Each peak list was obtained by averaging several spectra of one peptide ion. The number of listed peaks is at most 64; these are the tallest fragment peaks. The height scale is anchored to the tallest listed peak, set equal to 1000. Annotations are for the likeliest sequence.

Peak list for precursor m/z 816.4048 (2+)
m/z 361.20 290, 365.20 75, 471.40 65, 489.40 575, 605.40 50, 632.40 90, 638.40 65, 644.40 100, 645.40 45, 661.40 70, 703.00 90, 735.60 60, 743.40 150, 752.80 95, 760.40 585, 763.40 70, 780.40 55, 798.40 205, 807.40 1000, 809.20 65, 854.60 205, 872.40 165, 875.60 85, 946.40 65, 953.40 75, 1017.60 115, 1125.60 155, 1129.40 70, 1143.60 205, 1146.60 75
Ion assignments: 471.40 -> y3-H2O | 489.40 -> y3 | 638.40 -> y11²⁺ | 644.40 -> y5-NH3 | 645.40 -> y5-NH3 iso1 | 661.40 -> y5 | 760.40 -> y6 | 807.40 -> parent-H2O²⁺ | 854.60 -> b8-H2O | 872.40 -> b8 | 875.60 -> y7 | 946.40 -> y8 | 953.40 -> b9-H2O | 1017.60 -> y9 | 1125.60 -> b11-H2O | 1143.60 -> b11 | 1146.60 -> y10
Call: EVKEEAADVGDWRK [99%]
PTMs: none
Chemical formula: C70H110N20O25
Explained intensity: 73%
Bond coverage: 8 of 13
Stretches of unproven order: E1-K3, G10-D11, W12-K14

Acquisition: In terms of species, the sample is from Danio rerio. Fragment ions were generated by CID. Fragments were measured at unit resolution, so match them within 0.5 m/z.